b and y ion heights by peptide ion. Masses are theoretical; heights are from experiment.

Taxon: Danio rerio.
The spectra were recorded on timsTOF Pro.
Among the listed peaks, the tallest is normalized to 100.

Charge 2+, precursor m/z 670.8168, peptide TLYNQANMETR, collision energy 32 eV
276.167 <23> (y2)
378.202 <91> (b3)
405.209 <34> (y3)
492.245 <12> (b4)
536.250 <59> (y4)
620.304 <34> (b5)
650.293 <100> (y5)
721.330 <84> (y6)
849.388 <12> (y7)
936.424 <60> (b8)
963.431 <21> (y8)
1126.495 <51> (y9)

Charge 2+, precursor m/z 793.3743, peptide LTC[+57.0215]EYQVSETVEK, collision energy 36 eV
215.139 <72> (b2)
375.170 <35> (b3)
476.271 <27> (y4)
504.212 <28> (b4)
605.314 <36> (y5)
692.346 <71> (y6)
791.415 <100> (y7)
795.334 <35> (b6)
894.403 <24> (b7)
919.473 <13> (y8)
1082.536 <26> (y9)
1472.657 <17> (y12)

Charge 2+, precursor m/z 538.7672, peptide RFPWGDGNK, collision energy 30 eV
261.156 <76> (y2)
304.177 <68> (b2)
318.177 <54> (y3)
433.204 <100> (y4)
490.226 <38> (y5)
587.309 <15> (b4)
644.330 <26> (b5)
676.305 <72> (y6)
759.357 <69> (b6)
773.358 <18> (y7)
816.379 <13> (b7)
920.426 <15> (y8)
930.422 <65> (b8)

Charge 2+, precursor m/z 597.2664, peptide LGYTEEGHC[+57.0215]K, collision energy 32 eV
307.143 <29> (y2)
334.176 <71> (b3)
435.224 <54> (b4)
444.202 <49> (y3)
501.224 <100> (y4)
630.266 <37> (y5)
759.309 <17> (y6)
860.357 <43> (y7)
1023.420 <31> (y8)
1080.442 <82> (y9)

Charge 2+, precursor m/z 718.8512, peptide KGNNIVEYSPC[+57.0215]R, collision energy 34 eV
300.167 <15> (b3)
414.210 <35> (b4)
432.202 <27> (y3)
527.294 <67> (b5)
626.362 <35> (b6)
682.298 <31> (y5)
755.405 <100> (b7)
811.340 <82> (y6)
910.409 <69> (y7)
1005.500 <29> (b9)
1023.493 <12> (y8)
1262.583 <42> (b11)

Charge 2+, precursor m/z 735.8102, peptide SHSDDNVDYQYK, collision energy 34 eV
225.098 <48> (b2)
310.176 <16> (y2)
312.130 <41> (b3)
427.157 <12> (b4)
438.235 <52> (y3)
542.184 <32> (b5)
601.298 <78> (y4)
656.227 <100> (b6)
716.325 <68> (y5)
755.295 <21> (b7)
815.393 <24> (y6)
870.322 <27> (b8)
929.436 <34> (y7)
1033.386 <23> (b9)
1044.463 <10> (y8)
1159.490 <38> (y9)
1161.444 <20> (b10)
1246.522 <72> (y10)
1324.508 <23> (b11)